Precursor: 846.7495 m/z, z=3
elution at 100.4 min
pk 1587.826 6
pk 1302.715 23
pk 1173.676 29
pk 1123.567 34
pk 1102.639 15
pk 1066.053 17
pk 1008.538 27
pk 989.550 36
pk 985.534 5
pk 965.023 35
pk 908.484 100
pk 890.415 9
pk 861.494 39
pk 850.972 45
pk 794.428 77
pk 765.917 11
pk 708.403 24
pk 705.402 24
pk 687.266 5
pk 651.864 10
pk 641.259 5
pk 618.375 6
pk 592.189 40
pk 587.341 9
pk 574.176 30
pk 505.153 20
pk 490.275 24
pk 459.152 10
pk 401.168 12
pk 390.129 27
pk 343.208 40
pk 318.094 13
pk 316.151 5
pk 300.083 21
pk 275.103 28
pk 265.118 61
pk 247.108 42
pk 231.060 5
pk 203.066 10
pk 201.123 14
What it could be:
1. EYDDSIDLGDIEALQGVSKFPAR: high, 99%
Mods: none
Theoretical neutral mass: 2537.2286 Da
Precursor error: -0.7 ppm
Bonds covered: 18 of 22
Precursor neutral mass: 2537.227 Da
Ion assignments: y17 2+ = 908.48, y15 2+ = 794.43, a2 = 265.12, y16 2+ = 850.97, b5-H2O = 592.19, y3 = 343.21, y8 = 861.49, y9 = 989.55, y18 2+ = 965.02, y21 2+ = 1123.57, y11 = 1173.68, b2-H2O = 275.10, y19 2+ = 1008.54, b3-H2O = 390.13, y6 = 705.40, y13 2+ = 708.40, y4 = 490.28, y12 = 1302.72, internal DDS-H2O = 300.08, b4-H2O = 505.15, y20 2+ = 1066.05, y10 = 1102.64, internal SI = 201.12, internal DDS = 318.09, internal DLGD = 401.17, y14 2+ = 765.92, internal DS = 203.07, y12 2+ = 651.86, y11 2+ = 587.34, y5 = 618.38, internal DD = 231.06, internal DSI = 316.15

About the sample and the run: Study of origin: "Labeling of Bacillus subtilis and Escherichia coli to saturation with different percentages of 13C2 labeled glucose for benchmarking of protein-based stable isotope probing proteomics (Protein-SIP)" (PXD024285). Species in the dataset: Escherichia coli and Bacillus subtilis subsp. subtilis 6051-HGW. The sample: strain: ATCC 6051; material: cells; medium: Bacillus minimal medium with glucose; treatment: glucose-2-13C labeling; dose: 0% 13C2 glucose (natural abundance). Digestion of the proteins employed trypsin. MS2 spectra: HCD, acquired on Q Exactive Plus.